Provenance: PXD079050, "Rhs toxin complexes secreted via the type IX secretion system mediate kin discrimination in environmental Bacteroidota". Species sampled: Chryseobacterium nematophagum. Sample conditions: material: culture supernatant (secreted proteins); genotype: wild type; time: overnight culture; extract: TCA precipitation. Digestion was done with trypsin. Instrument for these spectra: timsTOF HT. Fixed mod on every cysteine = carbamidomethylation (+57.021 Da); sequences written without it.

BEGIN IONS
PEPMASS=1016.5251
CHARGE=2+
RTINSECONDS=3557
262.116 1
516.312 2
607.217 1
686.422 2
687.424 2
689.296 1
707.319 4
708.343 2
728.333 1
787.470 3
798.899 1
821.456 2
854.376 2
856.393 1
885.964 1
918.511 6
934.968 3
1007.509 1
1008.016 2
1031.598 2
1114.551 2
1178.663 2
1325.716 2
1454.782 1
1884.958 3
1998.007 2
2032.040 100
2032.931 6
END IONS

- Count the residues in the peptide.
  18 amino acid residues.

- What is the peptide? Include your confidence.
  FNMGKEFFLMTGLGLQAK
Posterior probability: 99%

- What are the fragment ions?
  262.12: b2
516.31: y5
686.42: y7
689.30: b6-H2O
707.32: b6
787.47: y8
854.38: b7
885.96: y16^2
918.51: y9
934.97: b17-NH3^2
1007.51: prec-H2O^2
1008.02: prec-NH3^2
1031.60: y10
1114.55: b9
1178.66: y11
1325.72: y12
1454.78: y13
1884.96: y17
2032.04: prec

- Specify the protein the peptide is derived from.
  OmpA family protein (D1632_04170, A0A3M7LHT4), residues 100 to 117 (not unique: other genes encoding it, 1).

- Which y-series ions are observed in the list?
  y5, y7, y8, y9, y10, y11, y12, y13, y16 and y17.

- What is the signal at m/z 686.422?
  m/z 686.422 is identified as y7, representing the last 7 residues (GLGLQAK), charge 1+.

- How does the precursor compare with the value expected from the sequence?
  By calculation the m/z is 1016.5234, which means an error of +1.7 ppm.